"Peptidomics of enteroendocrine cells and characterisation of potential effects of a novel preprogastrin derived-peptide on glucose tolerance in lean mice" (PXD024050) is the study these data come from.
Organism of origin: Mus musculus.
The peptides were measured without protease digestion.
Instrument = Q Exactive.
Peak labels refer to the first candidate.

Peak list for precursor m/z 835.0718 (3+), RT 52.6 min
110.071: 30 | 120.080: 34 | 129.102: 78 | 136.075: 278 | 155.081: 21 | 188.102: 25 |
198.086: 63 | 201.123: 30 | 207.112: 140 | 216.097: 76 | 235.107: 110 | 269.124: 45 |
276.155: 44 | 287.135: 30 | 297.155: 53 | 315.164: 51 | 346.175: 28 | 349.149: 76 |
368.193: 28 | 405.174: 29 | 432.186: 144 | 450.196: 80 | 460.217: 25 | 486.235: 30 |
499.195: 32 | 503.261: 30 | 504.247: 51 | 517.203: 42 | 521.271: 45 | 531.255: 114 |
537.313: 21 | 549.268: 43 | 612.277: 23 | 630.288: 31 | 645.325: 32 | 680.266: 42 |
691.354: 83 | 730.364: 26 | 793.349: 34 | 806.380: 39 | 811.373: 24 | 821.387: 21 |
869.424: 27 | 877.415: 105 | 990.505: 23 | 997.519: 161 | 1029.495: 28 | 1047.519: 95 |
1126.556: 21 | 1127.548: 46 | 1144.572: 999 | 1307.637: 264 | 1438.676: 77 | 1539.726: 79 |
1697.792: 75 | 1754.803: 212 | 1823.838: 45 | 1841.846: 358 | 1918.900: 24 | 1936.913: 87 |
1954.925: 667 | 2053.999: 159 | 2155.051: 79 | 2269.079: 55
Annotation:
136.08 → immonium Y
155.08 → internal PG
188.10 → internal NT-CO
198.09 → internal NT-H2O
201.12 → internal TV
207.11 → a2
216.10 → internal NT
235.11 → b2
269.12 → internal ANT-H2O
276.16 → y2
287.14 → internal ANT
297.16 → internal NTV-H2O
315.16 → internal NTV
346.18 → y5++
349.15 → b3
432.19 → b4-H2O
450.20 → b4
521.27 → a5
531.26 → b5-H2O
549.27 → b5
645.33 → b6-NH3
691.35 → y5
806.38 → y6
877.42 → y7
990.51 → y8
1047.52 → y9
1126.56 → y10-H2O
1127.55 → y10-NH3
1144.57 → y10
1307.64 → y11
1438.68 → y12
1539.73 → y13
1754.80 → y16
1823.84 → y17-H2O
1841.85 → y17
1936.91 → y18-H2O
1954.93 → y18
2054.00 → y19
2155.05 → y20
2269.08 → y21
Call: YANTVLSGGTTMYPGIADRMQKE
Certainty: 99%
Lower-ranked matches: n/a
Modifications: none; Elemental formula: C107H171N29O36S2; Matched intensity: 84%; Bond coverage: 16 of 22; Precursor neutral mass: 2502.194 Da; Residues whose order the peaks leave open: Y1-A2, G8-T10, R19-Q21, K22-E23